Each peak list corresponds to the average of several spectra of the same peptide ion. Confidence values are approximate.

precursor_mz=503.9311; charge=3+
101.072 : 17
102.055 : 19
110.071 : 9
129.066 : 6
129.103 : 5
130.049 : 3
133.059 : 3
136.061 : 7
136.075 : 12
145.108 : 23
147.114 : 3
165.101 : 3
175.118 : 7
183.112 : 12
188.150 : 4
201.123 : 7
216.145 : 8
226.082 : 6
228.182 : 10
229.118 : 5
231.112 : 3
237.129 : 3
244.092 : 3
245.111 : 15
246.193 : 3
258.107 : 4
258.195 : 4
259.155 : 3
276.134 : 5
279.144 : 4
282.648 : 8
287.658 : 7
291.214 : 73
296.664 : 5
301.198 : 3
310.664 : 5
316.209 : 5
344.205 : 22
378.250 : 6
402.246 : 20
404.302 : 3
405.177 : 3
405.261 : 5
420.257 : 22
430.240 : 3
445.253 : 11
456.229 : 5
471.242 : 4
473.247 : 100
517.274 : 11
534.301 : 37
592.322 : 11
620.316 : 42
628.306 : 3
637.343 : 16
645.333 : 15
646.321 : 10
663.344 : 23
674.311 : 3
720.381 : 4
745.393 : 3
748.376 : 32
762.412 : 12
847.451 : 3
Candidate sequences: {"(+144.10)-AQEFQVENEK(+144.10)": "99%"}
Mods: an iTRAQ 4-plex tag on the N-terminus and an iTRAQ 4-plex tag on K10; Formula: C60[13C]6H104N16[15N]2O22; Theoretical neutral mass: 1508.7715 Da; Intensity explained: 74%; Bonds covered: 9 of 9
Fragment assignments:
291.214,y1
420.257,y2
534.301,y3
663.344,y4
762.412,y5
216.145,b1
344.205,b2
473.247,b3
620.316,b4
748.376,b5
847.451,b6
402.246,y2-H2O
517.274,y3-NH3
645.333,y4-H2O
646.321,y4-NH3
188.150,a1
316.209,a2
445.253,a3
592.322,a4
720.381,a5
201.123,VE-CO internal
226.082,EN-H2O internal
229.118,VE internal
244.092,EN internal
258.107,QE internal
276.134,FQ internal
405.177,QEF internal
101.072,Q immonium
102.055,E immonium
145.108,whole tag

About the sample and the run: The sample was prepared from Plasmodium falciparum. The technique used to fragment the peptides was HCD.